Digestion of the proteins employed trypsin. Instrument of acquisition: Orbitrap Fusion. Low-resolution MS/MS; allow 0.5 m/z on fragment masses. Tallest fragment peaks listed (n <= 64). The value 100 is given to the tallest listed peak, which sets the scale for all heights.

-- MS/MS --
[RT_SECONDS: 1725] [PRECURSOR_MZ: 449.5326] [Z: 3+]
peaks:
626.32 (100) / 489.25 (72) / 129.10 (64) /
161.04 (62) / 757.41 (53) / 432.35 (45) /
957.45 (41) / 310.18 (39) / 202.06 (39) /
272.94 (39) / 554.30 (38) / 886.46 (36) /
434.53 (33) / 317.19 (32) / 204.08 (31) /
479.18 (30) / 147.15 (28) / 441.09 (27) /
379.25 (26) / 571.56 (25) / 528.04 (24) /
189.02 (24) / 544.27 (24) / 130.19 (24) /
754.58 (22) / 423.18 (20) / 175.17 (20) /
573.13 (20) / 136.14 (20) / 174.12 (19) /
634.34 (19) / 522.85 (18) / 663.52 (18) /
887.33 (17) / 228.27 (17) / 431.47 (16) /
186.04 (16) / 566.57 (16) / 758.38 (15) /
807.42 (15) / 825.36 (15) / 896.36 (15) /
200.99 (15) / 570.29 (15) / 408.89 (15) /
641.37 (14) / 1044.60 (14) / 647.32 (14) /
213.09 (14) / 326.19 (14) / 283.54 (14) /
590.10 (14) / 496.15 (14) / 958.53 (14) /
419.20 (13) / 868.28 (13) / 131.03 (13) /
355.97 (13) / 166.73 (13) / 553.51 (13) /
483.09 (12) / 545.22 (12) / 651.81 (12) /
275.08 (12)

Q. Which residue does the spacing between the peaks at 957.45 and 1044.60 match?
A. The gap comes to 87.15. The residue that fits is serine (S), residue mass 87.03.

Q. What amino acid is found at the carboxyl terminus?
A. It is lysine (K).

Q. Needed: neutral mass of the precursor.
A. 1345.576 Da, where the mass equals 3 times (m/z − 1.00728).

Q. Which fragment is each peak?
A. y6 at 626.32; y5 at 489.25; y1-H2O at 129.10; a2 at 161.04; y7 at 757.41; y4 at 432.35; y9 at 957.45; y8 at 886.46; y3 at 317.19; y2 at 204.08; y9++ at 479.18; y1 at 147.15; y7++ at 379.25; b2 at 189.02; y10++ at 522.85; y8 isotope at 887.33; y7 isotope at 758.38; y10 at 1044.60; y9 isotope at 958.53; a3 at 275.08

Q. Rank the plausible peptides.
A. GMNSAEMHGDLGK (very high, 99%)

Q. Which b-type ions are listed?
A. b2.

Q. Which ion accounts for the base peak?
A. m/z: 626.32 | Ion: y6 | Description: the last 6 residues (HGDLGK), charge 1+